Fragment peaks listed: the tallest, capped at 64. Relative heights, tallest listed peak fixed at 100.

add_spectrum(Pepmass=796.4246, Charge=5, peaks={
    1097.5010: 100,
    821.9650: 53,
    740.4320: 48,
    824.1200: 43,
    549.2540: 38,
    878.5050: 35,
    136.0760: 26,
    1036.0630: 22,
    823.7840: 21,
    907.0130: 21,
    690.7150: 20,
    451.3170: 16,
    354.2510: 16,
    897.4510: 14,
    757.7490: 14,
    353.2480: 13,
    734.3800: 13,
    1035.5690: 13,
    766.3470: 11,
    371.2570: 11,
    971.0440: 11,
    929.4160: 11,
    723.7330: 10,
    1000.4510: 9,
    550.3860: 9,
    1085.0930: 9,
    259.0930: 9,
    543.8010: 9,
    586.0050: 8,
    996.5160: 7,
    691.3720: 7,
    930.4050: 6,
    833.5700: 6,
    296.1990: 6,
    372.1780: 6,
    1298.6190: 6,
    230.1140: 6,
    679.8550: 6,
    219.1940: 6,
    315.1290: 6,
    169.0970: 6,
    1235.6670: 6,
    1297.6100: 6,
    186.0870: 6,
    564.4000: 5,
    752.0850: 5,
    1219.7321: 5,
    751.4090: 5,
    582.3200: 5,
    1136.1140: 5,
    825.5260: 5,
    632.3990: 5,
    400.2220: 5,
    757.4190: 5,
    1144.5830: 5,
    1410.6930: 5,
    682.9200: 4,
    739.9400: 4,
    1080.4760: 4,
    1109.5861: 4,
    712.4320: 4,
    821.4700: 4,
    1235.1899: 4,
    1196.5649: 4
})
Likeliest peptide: [+304.2054]-K[+304.2054]LINDATDYLGQEVTQAVITVPAYFNDSQR
Certainty: 99%
Other contenders: none in contention
Formula: C163[13C]14H281N45[15N]2O56
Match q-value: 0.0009
Protein's organism: Phaeodactylum tricornutum
Observed mass: 3977.087 Da
Order taken from the database: K1-A6, T15-A17, F25-R30
Assigned peaks: 136.0760 Imm-Y | 169.0970 int(PA) | 186.0870 int(GQ) | 230.1140 int(TQ) | 315.1290 int(GQE) | 549.2540 y9²⁺ | 632.3990 b6²⁺ | 682.9200 b7²⁺ | 740.4320 b8²⁺ | 766.3470 y6 | 821.9650 b9²⁺ | 833.5700 b2-NH3 | 878.5050 b10²⁺ | 907.0130 b11²⁺ | 929.4160 y7 | 971.0440 b12²⁺ | 1000.4510 y8 | 1035.5690 b13²⁺ | 1036.0630 b13²⁺ iso1 | 1080.4760 y9-NH3 | 1085.0930 b14²⁺ | 1097.5010 y9 | 1196.5649 y10 | 1235.1899 b17²⁺ | 1297.6100 y11 | 1298.6190 y23-H2O²⁺ | 1410.6930 y12

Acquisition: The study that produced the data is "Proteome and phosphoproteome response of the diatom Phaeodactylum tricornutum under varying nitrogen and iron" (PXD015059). The sample material stems from Phaeodactylum tricornutum. The diatom Phaeodactylum tricornutum was grown under varying iron levels over a diel cycle, or under short-term nitrogen changes with different nitrogen sources. The proteome and phosphoproteome were profiled with iTRAQ labelling to find phosphorylation changes tied to nutrient status. Experimental condition: material: cells. Protease: trypsin. The data come from LTQ Orbitrap Velos.